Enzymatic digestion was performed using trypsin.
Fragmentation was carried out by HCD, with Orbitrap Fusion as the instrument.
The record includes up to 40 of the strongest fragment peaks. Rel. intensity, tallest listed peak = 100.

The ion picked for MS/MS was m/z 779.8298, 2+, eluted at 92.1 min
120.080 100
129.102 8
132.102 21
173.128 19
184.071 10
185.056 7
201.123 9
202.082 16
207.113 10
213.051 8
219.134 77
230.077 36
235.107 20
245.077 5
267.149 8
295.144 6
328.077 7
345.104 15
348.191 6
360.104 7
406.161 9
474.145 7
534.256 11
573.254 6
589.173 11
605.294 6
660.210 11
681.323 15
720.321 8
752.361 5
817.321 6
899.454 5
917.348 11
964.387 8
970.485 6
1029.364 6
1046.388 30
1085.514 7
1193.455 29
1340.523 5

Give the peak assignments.
132.102: y(1); 219.134: y(2); 899.454: y(7); 970.485: y(8); 1085.514: y(9); 230.077: b(2); 345.104: b(3); 474.145: b(4); 589.173: b(5); 660.210: b(6); 917.348: b(8); 1046.388: b(9); 1193.455: b(10); 1340.523: b(11); 201.123: y(2)-H2O; 348.191: y(3)-H2O; 534.256: y(9)-H2O++; 213.051: b(2)-NH3; 328.077: b(3)-NH3; 1029.364: b(9)-NH3; 202.082: a(2); 207.113: FS-CO internal; 235.107: FS internal; 245.077: DE internal; 267.149: FF-CO internal; 295.144: FF internal; 360.104: DDE internal; 406.161: EEF internal; 120.080: imm. F

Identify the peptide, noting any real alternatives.
NDDEDAKEEFFSL [0.99]

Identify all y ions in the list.
y1, y2, y7, y8 and y9.

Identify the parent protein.
Large ribosomal subunit protein eL31z (RPL31A, Q9SLL7), residues 84 to 96 (other genes whose proteins hold it: 5).

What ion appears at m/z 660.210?
The signal at m/z 660.210 is annotated b(6): the first 6 residues (NDDEDA), charge 1+.

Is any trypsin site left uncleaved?
No cut occurred after K7, so the count is 1.